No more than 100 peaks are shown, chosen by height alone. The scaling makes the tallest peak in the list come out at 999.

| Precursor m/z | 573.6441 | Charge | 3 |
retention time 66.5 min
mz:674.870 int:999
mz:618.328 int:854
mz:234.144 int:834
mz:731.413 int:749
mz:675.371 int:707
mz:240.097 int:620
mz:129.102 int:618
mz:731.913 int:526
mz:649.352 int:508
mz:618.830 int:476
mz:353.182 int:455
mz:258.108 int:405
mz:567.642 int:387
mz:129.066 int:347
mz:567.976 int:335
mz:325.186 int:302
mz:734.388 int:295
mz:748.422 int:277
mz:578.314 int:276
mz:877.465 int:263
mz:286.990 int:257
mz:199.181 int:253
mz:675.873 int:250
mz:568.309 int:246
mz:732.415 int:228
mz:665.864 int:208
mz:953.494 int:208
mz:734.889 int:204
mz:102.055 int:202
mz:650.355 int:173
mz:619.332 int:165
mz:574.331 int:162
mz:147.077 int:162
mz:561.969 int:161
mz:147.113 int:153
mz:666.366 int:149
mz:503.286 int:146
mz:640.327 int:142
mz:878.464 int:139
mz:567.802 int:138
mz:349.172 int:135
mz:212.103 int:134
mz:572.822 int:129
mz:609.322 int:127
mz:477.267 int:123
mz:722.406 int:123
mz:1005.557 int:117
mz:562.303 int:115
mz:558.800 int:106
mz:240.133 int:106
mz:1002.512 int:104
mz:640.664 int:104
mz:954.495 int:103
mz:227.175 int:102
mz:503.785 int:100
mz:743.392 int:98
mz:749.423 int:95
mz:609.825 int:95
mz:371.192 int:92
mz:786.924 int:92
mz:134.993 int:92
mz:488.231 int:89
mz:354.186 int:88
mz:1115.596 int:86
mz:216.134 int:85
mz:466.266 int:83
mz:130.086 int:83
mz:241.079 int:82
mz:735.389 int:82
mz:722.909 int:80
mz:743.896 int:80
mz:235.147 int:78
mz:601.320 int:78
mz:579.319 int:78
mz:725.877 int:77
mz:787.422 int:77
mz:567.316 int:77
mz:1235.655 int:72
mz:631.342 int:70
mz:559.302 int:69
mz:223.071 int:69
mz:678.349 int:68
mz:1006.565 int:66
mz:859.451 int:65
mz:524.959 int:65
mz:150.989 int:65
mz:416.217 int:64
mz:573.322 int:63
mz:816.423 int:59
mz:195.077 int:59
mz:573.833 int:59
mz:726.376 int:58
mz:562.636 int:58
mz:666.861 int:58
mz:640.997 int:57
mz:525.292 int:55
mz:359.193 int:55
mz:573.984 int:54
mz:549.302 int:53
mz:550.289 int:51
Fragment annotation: 147.113 y1; 234.144 y2; 349.172 y3; 477.267 y4; 578.314 y5; 649.352 y6; 748.422 y7; 877.465 y8; 1005.557 y9; 503.286 y9^2+; 567.802 y10^2+; 1235.655 y11; 618.328 y11^2+; 674.870 y12^2+; 731.413 y13^2+; 258.108 b2; 371.192 b3; 743.392 b13^2+; 129.102 y1-H2O; 130.086 y1-NH3; 216.134 y2-H2O; 631.342 y6-H2O; 859.451 y8-H2O; 558.800 y10-H2O^2+; 609.322 y11-H2O^2+; 665.864 y12-H2O^2+; 722.406 y13-H2O^2+; 240.097 b2-H2O; 241.079 b2-NH3; 353.182 b3-H2O; 466.266 b4-H2O; 567.316 b5-H2O; 953.494 b8-H2O; 734.388 b13-H2O^2+; 102.055 a1; 567.642 parent-H2O^3+; 199.181 internal IL-CO; 227.175 internal IL; 359.193 internal TEK; 416.217 internal ATKD; 235.147 y2 isotope; 354.186 b3-H2O isotope; 503.785 y9^2+ isotope; 559.302 y10-H2O^2+ isotope; 567.976 parent-H2O^3+ isotope; 568.309 parent-H2O^3+ 2nd isotope; 579.319 y5 isotope; 609.825 y11-H2O^2+ isotope; 618.830 y11^2+ isotope; 619.332 y11^2+ 2nd isotope; 650.355 y6 isotope; 666.366 y12-H2O^2+ isotope; 675.371 y12^2+ isotope; 675.873 y12^2+ 2nd isotope; 722.909 y13-H2O^2+ isotope; 731.913 y13^2+ isotope; 732.415 y13^2+ 2nd isotope; 734.889 b13-H2O^2+ isotope; 735.389 b13-H2O^2+ 2nd isotope; 743.896 b13^2+ isotope; 749.423 y7 isotope; 878.464 y8 isotope; 954.495 b8-H2O isotope; 1006.565 y9 isotope
Potential peptides:
#1 EQILTEKEVATKDSK (prob. 0.99)
Formula: C73H127N19O28
Calculated monoisotopic mass: 1717.9098 Da
Precursor mass error: +0.4 ppm
Intensity explained: 80%
Source protein: Protein AHNAK2 (AHNAK2, Q8IVF2)
Position in protein: 660-674
Taxon: Homo sapiens
Precursor neutral mass: 1717.910 Da
Order not fixed by the main ion series: E1-Q2

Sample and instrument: Species of origin: Homo sapiens. The sample: strain: HCC1143; material: cells; extract: HLA class I bound peptides (immunoprecipitation); method: Q Exactive. Method used for fragmentation: HCD.